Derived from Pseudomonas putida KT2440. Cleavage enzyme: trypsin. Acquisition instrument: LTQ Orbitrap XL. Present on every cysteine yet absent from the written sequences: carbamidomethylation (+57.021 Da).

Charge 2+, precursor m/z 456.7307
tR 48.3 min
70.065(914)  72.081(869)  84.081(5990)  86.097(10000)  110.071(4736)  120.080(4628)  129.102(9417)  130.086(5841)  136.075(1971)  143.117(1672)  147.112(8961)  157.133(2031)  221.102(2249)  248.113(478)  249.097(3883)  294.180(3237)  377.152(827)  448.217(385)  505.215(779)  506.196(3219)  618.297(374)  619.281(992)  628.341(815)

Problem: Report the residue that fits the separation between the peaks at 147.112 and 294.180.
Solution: Spacing 147.068 -> phenylalanine (F), residue mass 147.068.

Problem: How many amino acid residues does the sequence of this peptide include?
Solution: 7 residues.

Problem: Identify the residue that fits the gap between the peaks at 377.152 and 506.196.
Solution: The residue matching the gap of 129.044 is glutamate (E), residue mass 129.043.

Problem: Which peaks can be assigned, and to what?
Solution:
  147.112 y(1)
  294.180 y(2)
  249.097 b(2)
  377.152 b(3)
  506.196 b(4)
  619.281 b(5)
  129.102 y(1)-H2O
  130.086 y(1)-NH3
  221.102 a(2)
  448.217 precursor-NH3++
  84.081 immonium K-NH3
  86.097 immonium L/I
  110.071 immonium H
  120.080 immonium F

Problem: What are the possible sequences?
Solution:
  (pyro)-QHQELFK (0.99)

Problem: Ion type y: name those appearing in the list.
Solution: y1 and y2.

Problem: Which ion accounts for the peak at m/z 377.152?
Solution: The peak at m/z 377.152 belongs to b(3), i.e. the first 3 residues (QHQ), charge 1+.

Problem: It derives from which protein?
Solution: Ribosomal protein uL3 glutamine methyltransferase (prmB, Q88LV0), residues 293 to 299.

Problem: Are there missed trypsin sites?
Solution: Missed sites: 0.